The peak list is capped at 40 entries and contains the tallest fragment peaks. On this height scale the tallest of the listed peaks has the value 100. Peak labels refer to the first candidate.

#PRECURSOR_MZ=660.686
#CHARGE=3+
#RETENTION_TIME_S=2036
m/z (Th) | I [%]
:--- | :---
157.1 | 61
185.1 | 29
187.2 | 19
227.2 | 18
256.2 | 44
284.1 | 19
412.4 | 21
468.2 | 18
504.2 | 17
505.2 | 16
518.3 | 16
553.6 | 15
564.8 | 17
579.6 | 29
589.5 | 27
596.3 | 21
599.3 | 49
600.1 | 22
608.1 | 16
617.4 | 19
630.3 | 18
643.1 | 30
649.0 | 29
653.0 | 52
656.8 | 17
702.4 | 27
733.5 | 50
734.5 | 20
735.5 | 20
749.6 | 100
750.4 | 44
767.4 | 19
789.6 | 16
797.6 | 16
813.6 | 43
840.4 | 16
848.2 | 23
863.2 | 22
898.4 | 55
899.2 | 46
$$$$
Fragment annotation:
* 468.2 = y4
* 840.4 = y7
* 608.1 = y10++
* 749.6 = y13++
* 813.6 = y14++
* 863.2 = y15++
* 898.4 = y16++
* 185.1 = b2
* 256.2 = b3
* 157.1 = a2
Leading candidate: AIAVKPADFVKQEDGTYK
Certainty: 90%
Formula: C90H142N22O28
Calculated monoisotopic mass: 1979.0364 Da
Intensity explained: 35%
Bond coverage: 7 of 17
Observed mass: 1979.036 Da
Order taken from the database: A1-I2, P6-D8, F9-K11, Q12-D14, G15-K18

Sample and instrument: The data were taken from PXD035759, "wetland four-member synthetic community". The sample: organism: Ruminiclostridium cellulolyticum + Desulfovibrio vulgaris + Methanospirillum hungatei + Methanosaeta concilii; strain: H10 + Hildenborough + JF-1 + GP6; material: cells (quad-culture cell pellet); medium: modified VM medium with 10 g/L cellulose. Proteins were digested with trypsin. Tandem mass spectra were obtained on LTQ Orbitrap Elite by means of HCD fragmentation. Low-resolution MS/MS; allow 0.5 m/z on fragment masses.